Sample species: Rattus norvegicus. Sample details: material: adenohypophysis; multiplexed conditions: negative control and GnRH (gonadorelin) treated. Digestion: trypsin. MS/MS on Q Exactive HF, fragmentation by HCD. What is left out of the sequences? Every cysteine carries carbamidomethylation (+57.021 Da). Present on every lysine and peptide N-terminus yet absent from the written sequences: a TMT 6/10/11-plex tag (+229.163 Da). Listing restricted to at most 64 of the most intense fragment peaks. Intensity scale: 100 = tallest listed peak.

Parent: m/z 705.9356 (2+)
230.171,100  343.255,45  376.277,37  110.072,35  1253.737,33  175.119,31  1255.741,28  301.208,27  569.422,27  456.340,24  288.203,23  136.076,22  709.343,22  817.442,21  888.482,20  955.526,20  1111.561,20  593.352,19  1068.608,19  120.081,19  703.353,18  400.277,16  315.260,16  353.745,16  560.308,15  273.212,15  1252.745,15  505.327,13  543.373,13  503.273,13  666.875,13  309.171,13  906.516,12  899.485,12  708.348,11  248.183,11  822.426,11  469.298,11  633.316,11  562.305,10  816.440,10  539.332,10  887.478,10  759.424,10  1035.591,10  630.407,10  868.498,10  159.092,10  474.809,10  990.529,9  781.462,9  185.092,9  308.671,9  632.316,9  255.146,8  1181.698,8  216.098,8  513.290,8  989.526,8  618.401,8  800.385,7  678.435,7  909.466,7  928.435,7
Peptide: LLSSYLEK, very high, 99%
Modified residues: only the fixed ones; Chemical formula: C60[13C]8H113N11[15N]2O18; Share of listed intensity explained: 33%; Protein match: dTMP kinase (Dtymk, A0ABK0L3Q7); Observed mass: 1409.857 Da
Assignments:
  136.076 imm Y
  230.171 intact tag
  315.260 a1
  343.255 b1
  376.277 y1
  456.340 b2
  505.327 y2
  543.373 b3
  618.401 y3
  630.407 b4
  781.462 y4
  868.498 y5
  955.526 y6
  1035.591 b7
  1068.608 y7